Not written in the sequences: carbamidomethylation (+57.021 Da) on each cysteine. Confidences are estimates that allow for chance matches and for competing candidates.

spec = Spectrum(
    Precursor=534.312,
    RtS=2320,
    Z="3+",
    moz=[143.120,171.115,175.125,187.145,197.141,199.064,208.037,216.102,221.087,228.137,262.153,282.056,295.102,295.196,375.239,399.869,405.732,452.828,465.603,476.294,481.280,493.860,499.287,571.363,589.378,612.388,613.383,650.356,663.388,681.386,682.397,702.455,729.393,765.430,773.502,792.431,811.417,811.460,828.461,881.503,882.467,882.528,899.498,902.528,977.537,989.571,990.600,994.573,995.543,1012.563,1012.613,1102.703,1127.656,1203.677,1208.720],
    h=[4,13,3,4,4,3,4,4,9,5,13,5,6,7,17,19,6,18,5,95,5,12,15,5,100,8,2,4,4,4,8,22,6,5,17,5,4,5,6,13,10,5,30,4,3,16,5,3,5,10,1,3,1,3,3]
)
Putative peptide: VALNTLSEALLTLSR [confident, 99%]
Molecular formula: C70H125N19O23 | Calculated mass: 1599.9196 Da | Bond coverage: 11 of 14 | Precursor neutral mass: 1599.914 Da | Order not shown by the fragments: V1-A2, L3-N4, S14-R15
Marked peaks: a(2) at 143.120 | b(2) at 171.115 | int(NT) at 216.102 | int(LN) at 228.137 | y(2) at 262.153 | y(3) at 375.239 | y(4) at 476.294 | b(5)-H2O at 481.280 | b(5) at 499.287 | y(5)-H2O at 571.363 | y(5) at 589.378 | b(6) at 612.388 | y(12)-H2O^2+ at 650.356 | b(7)-H2O at 681.386 | y(6) at 702.455 | y(7) at 773.502 | b(8)-NH3 at 811.417 | b(8) at 828.461 | b(9)-NH3 at 882.467 | b(9) at 899.498 | y(8) at 902.528 | y(9) at 989.571 | b(10)-H2O at 994.573 | b(10)-NH3 at 995.543 | b(10) at 1012.563 | y(11) at 1203.677 | b(12)-H2O at 1208.720

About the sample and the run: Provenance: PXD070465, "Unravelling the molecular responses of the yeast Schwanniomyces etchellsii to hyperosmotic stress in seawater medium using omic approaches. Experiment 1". Sample details: organism: Schwanniomyces etchellsii; strain: CECT 11406; material: yeast cells. Digested with trypsin. Acquisition was done on TripleTOF 6600+.